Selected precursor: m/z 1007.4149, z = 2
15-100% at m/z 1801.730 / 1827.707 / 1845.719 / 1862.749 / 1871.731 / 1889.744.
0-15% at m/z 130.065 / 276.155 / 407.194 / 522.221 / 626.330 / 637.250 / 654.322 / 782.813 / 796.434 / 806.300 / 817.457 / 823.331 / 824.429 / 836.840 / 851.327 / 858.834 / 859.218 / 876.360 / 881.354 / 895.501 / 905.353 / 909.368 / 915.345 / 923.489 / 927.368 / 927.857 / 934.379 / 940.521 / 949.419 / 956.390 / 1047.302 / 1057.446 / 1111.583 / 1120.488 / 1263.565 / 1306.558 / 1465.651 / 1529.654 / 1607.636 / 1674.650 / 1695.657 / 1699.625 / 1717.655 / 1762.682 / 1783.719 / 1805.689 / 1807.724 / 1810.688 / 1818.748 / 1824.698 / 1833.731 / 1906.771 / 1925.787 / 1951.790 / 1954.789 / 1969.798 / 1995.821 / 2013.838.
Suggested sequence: YPIEHGIITNWDDMEK + an iron(III) ion in place of three protons (+52.911 Da) (site open) [low, 40%]
Precursor neutral mass: 2012.815 Da
Assigned peaks: 276.155 -> y2; 407.194 -> y3; 522.221 -> y4; 637.250 -> y5; 806.300 -> y6-NH3; 823.331 -> y6; 934.379 -> b15(2+); 1607.636 -> b13; 1833.731 -> y15-NH3

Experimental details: The sample is from Mus musculus. Protease used: trypsin. Recorded on Orbitrap Fusion Lumos. These are deconvoluted peaks, so an ion of higher charge, the precursor included, can appear at its 1+ m/z.